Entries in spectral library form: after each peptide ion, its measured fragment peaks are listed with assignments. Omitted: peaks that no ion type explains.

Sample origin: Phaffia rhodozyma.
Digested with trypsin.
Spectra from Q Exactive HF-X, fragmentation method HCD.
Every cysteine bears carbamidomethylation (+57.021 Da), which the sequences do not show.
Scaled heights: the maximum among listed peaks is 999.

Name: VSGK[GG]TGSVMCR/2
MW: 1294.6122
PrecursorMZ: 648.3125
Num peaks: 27
159.113 70 a2
175.119 166 y1
187.108 78 b2
226.118 85 b3-18
300.167 136 internal-GK[GG]
335.150 113 y2
344.192 57 internal-K[GG]T
387.199 168 internal-SGK[GG]
401.213 64 internal-GK[GG]T
466.191 194 y3
486.268 144 b4
488.245 43 internal-SGK[GG]T
517.746 64 y8-18(2+)
526.753 164 y8(2+)
546.256 76 y9-18(2+)
555.263 141 y9(2+)
565.259 94 y4
589.773 68 y10-18(2+)
598.779 165 y10(2+)
639.305 108 precursor-18(2+)
652.292 119 y5
709.312 591 y6
792.353 73 y7-18
810.359 999 y7
1052.496 56 y8
1109.517 119 y9
1196.553 54 y10
Est. probability: 99%

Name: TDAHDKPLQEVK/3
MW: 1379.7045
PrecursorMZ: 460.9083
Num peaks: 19
110.071 281 immonium H
129.102 999 y1-18
130.086 313 y1-17
147.113 538 y1
189.087 733 a2
217.082 360 b2
246.181 728 y2
324.130 127 internal-DAH
357.212 163 y6(2+)
388.884 317 y10(3+)
427.225 109 y11(3+)
503.285 138 y4
540.206 109 b5
547.303 358 y9(2+)
582.822 260 y10(2+)
616.367 121 y5
640.336 192 y11(2+)
713.418 232 y6
956.544 106 y8
Est. probability: 99%

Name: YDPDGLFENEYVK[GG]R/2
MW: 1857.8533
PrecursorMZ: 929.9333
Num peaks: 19
120.081 133 immonium F
136.076 175 immonium Y
175.119 508 y1
251.103 142 a2
270.108 552 internal-PDG
279.098 178 b2
383.193 260 internal-PDGL
417.257 280 y2
516.325 206 y3
530.259 127 internal-PDGLF
661.283 198 b6
679.386 303 y4
790.887 729 y12(2+)
791.389 999 y12(2+) iso1
808.432 161 y5
922.477 370 y6
1051.518 537 y7
1198.583 998 y8
1368.694 244 y10
Est. probability: 99%

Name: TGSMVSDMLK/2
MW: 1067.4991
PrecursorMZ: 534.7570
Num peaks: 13
129.102 867 y1-18
131.081 378 a2
147.113 425 y1
159.076 764 b2
228.098 243 b3-18
246.108 501 b3
260.197 222 y2
391.237 232 y3
593.296 928 y5
692.364 999 y6
823.402 344 y7
910.437 428 y8
967.456 267 y9
Est. probability: 99%